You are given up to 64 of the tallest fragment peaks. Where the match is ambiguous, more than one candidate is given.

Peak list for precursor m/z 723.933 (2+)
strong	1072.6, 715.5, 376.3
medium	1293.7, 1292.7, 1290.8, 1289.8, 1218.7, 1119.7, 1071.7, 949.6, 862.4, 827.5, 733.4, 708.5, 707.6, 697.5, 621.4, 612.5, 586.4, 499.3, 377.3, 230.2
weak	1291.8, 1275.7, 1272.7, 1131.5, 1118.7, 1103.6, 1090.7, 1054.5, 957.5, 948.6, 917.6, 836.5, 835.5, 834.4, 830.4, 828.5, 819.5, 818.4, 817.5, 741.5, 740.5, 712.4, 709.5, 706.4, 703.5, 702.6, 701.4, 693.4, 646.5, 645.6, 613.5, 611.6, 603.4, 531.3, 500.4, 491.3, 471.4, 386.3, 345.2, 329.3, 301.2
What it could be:
* [TMT6plex]-VGILQSEDK[TMT6plex] [confident]
PTMs: a TMT 6/10/11-plex tag on the N-terminus and a TMT 6/10/11-plex tag on K9; Molecular formula: C58[13C]8H113N13[15N]2O20; Backbone bonds with an ion: 8 of 8; Source protein: Zinc finger BED domain-containing protein 5 (ZBED5, Q49AG3); Residues: 65-73; Order not fixed by the main ion series: none
Peak assignments: 301.2 -> a1 | 329.3 -> b1 | 376.3 -> y1 | 377.3 -> y1 isotope | 386.3 -> b2 | 471.4 -> a3 | 491.3 -> y2 | 499.3 -> b3 | 531.3 -> y7 2+ | 603.4 -> y3-NH3 | 612.5 -> b4 | 740.5 -> b5 | 817.5 -> y5-H2O | 818.4 -> y5-NH3 | 819.5 -> y5-NH3 isotope | 827.5 -> b6 | 828.5 -> b6 isotope | 835.5 -> y5 | 948.6 -> y6 | 1054.5 -> b8-NH3 | 1071.7 -> b8 | 1118.7 -> y8

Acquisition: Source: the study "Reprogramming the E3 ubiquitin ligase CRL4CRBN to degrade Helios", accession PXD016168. Biological source: Homo sapiens. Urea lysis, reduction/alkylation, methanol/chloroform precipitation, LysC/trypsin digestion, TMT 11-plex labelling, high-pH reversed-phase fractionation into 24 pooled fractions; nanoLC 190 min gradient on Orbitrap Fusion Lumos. Recorded for this sample: run type: fraction series; strain: Jurkat; material: cells; health: T-cell acute lymphoblastic leukemia cell line; time: 4 hours; tmt channels: vehicle (DMSO) x3, ALV1 1 µM, ALV2 1 µM; fraction: 24. Protease used: trypsin. These are CID spectra acquired on Orbitrap Fusion Lumos. Expect fragment mass errors of up to 0.5 m/z.